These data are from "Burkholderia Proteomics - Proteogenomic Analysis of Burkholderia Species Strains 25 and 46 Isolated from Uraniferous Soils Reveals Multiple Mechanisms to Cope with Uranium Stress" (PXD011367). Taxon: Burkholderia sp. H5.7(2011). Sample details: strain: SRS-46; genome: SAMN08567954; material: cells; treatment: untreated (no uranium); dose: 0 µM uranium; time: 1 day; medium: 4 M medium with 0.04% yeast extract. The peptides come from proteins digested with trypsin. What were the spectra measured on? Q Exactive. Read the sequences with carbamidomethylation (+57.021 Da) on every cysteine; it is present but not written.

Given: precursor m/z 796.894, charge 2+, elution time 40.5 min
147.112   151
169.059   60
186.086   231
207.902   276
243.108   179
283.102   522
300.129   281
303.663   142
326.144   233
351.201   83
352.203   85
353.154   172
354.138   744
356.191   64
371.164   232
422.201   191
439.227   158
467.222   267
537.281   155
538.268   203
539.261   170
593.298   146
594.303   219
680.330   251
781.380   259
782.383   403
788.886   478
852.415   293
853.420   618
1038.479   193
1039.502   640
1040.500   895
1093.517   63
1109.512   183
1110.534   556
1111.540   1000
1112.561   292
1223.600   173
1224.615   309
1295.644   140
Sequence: QGNALAWATSGGQGFK
Probability correct: 0.99
Chemical formula: C70H105N21O22 | Calculated mass: 1591.7743 Da | Share of listed intensity explained: 40% | Backbone bonds with an ion: 9 of 15 | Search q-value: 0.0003 | Order not shown by the fragments: Q1-G2, L5-W7, G11-Q13, G14-F15
Explained peaks:
147.112  y1
169.059  b2-NH3
186.086  b2
243.108  int(GNA)
283.102  b3-NH3
300.129  b3
351.201  y3
353.154  b4-H2O
354.138  b4-NH3
356.191  int(GNAL)
371.164  b4
467.222  b5-NH3
537.281  b6-H2O
593.298  y6
680.330  y7
781.380  y8
852.415  y9
1039.502  b11-H2O